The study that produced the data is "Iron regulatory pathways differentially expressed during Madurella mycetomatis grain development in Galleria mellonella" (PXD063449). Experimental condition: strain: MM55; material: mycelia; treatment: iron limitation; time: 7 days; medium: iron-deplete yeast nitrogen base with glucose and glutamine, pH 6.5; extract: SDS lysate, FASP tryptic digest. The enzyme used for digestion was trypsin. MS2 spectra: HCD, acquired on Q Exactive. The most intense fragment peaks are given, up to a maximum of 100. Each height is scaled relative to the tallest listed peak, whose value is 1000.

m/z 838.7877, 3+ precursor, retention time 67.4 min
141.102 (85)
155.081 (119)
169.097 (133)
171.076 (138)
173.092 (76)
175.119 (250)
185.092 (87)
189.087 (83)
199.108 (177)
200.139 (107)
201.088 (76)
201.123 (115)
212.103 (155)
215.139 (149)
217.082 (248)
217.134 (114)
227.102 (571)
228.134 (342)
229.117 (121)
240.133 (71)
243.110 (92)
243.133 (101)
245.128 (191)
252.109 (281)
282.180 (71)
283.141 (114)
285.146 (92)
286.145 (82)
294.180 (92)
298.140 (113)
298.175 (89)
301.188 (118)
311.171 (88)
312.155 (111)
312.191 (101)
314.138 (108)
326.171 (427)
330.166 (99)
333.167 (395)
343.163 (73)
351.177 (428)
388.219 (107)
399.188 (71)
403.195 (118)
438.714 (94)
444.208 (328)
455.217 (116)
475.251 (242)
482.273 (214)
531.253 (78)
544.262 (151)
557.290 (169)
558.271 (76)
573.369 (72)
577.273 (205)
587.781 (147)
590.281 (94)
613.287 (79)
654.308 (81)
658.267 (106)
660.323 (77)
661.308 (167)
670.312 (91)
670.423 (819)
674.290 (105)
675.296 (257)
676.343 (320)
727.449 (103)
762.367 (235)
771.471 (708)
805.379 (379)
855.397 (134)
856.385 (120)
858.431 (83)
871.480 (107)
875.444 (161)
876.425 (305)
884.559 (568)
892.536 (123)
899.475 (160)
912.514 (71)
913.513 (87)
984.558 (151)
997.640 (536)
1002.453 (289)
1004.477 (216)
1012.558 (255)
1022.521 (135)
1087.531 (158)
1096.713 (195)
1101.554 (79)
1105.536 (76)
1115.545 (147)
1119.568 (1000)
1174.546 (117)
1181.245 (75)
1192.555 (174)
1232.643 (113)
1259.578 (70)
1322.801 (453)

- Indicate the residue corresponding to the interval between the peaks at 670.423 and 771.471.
  The spacing comes out at 101.048. That corresponds to threonine (T), residue mass 101.048.

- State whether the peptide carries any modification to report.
  None.

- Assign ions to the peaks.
  175.119 is y1 +R, 573.369 is y5, 670.423 is y6 +P, 771.471 is y7 +T, 884.559 is y8 +L, 997.640 is y9 +L, 1096.713 is y10 +V, 1322.801 is y12 +PE, 252.109 is b2 +HN, 351.177 is b3 +V, 577.273 is b5 +PE, 676.343 is b6 +V, 805.379 is b7 +E, 403.195 is b7^2, 876.425 is b8 +A, 438.714 is b8^2, 1004.477 is b9 +Q, 1105.536 is b10 +T, 1192.555 is b11 +S, 333.167 is b3-H2O, 330.166 is b6-NH3^2, 1087.531 is b10-H2O, 544.262 is b10-H2O^2, 1174.546 is b11-H2O, 587.781 is b11-H2O^2, 294.180 is int LTP-H2O, 311.171 is int NVP, 312.191 is int LTP, 326.171 is int VPE, 455.217 is int PEVE, 654.308 is int PEVEAQ

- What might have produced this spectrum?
  HNVPEVEAQTSPEVLLTPLTIAR
Estimated confidence: 99%
Could also be: n/a

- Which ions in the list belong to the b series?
  b2, b3, b5, b6, b7, b8, b9, b10 and b11.